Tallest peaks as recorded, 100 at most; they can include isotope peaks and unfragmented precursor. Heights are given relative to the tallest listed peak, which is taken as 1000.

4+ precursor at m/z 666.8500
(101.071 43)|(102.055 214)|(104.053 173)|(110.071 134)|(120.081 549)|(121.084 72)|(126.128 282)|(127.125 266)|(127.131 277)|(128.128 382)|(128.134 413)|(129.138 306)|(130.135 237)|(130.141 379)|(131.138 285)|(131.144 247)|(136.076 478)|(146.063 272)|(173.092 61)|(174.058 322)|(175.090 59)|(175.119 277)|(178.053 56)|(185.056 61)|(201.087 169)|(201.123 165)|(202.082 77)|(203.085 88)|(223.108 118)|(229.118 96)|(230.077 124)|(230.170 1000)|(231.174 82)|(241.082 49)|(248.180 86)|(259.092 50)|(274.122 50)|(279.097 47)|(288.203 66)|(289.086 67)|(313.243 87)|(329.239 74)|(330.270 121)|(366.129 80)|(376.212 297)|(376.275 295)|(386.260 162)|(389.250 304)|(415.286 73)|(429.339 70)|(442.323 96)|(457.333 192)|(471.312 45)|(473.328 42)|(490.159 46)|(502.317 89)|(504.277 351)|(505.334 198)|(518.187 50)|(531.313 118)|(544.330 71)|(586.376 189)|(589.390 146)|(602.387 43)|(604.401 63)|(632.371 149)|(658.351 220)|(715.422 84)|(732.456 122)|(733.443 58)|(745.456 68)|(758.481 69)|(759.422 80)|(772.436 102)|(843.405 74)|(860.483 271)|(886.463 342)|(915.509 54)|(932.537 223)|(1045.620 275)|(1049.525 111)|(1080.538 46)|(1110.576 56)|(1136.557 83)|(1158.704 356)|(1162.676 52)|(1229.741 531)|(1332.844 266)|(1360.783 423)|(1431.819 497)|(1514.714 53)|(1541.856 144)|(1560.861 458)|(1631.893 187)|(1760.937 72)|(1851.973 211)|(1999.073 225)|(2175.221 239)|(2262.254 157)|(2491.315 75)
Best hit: [Acetyl]-MDNSGK[TMT6plex]EAEAMALLAEAERK[TMT6plex] (0.99)
Molecular formula: C106[13C]8H192N28[15N]2O38S2
Error: +1.7 ppm
Matched intensity: 53%
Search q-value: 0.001
From protein: Alpha-soluble NSF attachment protein (NAPA, P54920)
Precursor neutral mass: 2663.371 Da
Interpreted peaks: 230.170 tag ion, 1229.741 y9, 1431.819 y11, 1560.861 y12, 1360.783 y10, 128.134 reporter ion, 128.128 reporter ion, 130.141 reporter ion, 1158.704 y8, 174.058 b1, 129.138 reporter ion, 376.275 y1, 131.138 reporter ion, 126.128 reporter ion, 127.131 reporter ion, 1045.620 y7, 146.063 a1, 127.125 reporter ion, 131.144 reporter ion, 2175.221 y16, 130.135 reporter ion, 932.537 y6, 102.055 Imm-E, 1631.893 y13, 104.053 Imm-M, 2262.254 y17, 732.456 y4, 502.317 int. SGK[TMT6plex], 231.174 tag ion isotope, 2491.315 y19, 1760.937 y14, 544.330 int. GK[TMT6plex]E, 289.086 b2, 915.509 y6-NH3, 274.122 int. AMA, 490.159 b4

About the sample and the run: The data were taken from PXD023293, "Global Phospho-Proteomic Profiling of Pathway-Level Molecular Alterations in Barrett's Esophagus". This sample is of Homo sapiens origin. Recorded for this sample: material: esophageal biopsy; multiplexed: Barrett's esophagus, paired adjacent normal and non-Barrett's control biopsies. The proteins underwent trypsin digestion. The instrument in this experiment was Q Exactive HF-X. Fragment peaks have been charge-reduced to 1+ wherever their charge could be determined.